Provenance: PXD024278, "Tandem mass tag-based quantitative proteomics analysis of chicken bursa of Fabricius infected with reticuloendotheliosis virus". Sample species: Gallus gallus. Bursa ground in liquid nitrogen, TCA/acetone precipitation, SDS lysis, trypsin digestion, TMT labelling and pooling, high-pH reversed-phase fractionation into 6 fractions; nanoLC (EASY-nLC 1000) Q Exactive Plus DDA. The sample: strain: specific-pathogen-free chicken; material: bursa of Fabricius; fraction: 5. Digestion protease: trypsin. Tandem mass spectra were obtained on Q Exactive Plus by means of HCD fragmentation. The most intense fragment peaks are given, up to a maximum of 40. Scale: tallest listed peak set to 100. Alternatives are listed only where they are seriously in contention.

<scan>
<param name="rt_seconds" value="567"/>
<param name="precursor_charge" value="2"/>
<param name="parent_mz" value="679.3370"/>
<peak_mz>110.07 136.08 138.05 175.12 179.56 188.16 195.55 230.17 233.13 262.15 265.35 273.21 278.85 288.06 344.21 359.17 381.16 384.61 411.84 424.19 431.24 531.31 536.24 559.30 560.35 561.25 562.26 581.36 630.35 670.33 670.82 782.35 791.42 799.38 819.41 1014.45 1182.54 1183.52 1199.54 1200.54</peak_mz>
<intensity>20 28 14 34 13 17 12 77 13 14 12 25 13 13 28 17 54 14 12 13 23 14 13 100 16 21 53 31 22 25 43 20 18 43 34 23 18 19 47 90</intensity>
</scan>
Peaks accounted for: [(136.08, "imm Y"), (175.12, "y1+"), (230.17, "whole tag"), (262.15, "y2+"), (344.21, "b1+"), (359.17, "y3-NH3+"), (424.19, "int. PYY"), (431.24, "b2+"), (531.31, "a3+"), (559.30, "b3+"), (670.33, "parent-H2O++"), (670.82, "parent-NH3++"), (782.35, "y6-NH3+"), (791.42, "a5+"), (799.38, "y6+"), (819.41, "b5+"), (1014.45, "y8+")]
ID: [+229.1629]-NSQPYYNSR
Confidence in the match: almost certain, 99%
Formula: C56[13C]4H89N16[15N]O19
Monoisotopic mass: 1356.6625 Da
Matched intensity: 50%
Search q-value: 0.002
Protein match: Cell cycle associated protein 1 (CAPRIN1, Q5XNV3)
Protein positions: 593-601
Observed mass: 1356.659 Da
Order not fixed by the main ion series: P4-Y5, Y6-N7